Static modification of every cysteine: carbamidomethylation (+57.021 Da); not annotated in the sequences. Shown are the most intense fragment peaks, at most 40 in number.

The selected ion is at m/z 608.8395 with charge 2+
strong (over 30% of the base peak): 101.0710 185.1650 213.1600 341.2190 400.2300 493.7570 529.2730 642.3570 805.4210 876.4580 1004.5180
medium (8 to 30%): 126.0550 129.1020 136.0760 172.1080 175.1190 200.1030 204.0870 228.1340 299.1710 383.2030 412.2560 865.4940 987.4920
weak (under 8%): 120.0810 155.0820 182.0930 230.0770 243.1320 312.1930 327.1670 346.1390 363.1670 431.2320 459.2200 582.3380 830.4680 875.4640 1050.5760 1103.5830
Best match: IVQAYLEPGAR, probability 99%
Molecular formula: C55H89N15O16; Backbone bonds with an ion: 8 of 10; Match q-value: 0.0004; Protein: Glutamine--tRNA ligase (glnS, A0AAW9CZF3); Position in protein: 515-525; Residues the ladder does not order: P8-A10
Peaks accounted for:
- 101.0710: Q immonium
- 136.0760: Y immonium
- 155.0820: internal-PG
- 172.1080: internal-QA-CO
- 175.1190: y1
- 185.1650: a2
- 200.1030: internal-QA
- 213.1600: b2
- 228.1340: internal-VQ
- 243.1320: internal-LE
- 299.1710: internal-VQA
- 341.2190: b3
- 363.1670: internal-QAY
- 383.2030: y4-NH3
- 400.2300: y4
- 412.2560: b4
- 493.7570: y9-H2O 2+
- 529.2730: y5
- 642.3570: y6
- 805.4210: y7
- 876.4580: y8
- 987.4920: y9-NH3
- 1004.5180: y9
- 1103.5830: y10

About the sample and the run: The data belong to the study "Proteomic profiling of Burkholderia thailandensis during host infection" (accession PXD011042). The study covers Homo sapiens and Burkholderia thailandensis. The sample: extract: total lysate (input); fraction: gel band 10. Enzymatic digestion was performed using trypsin. What were the spectra measured on? Q Exactive.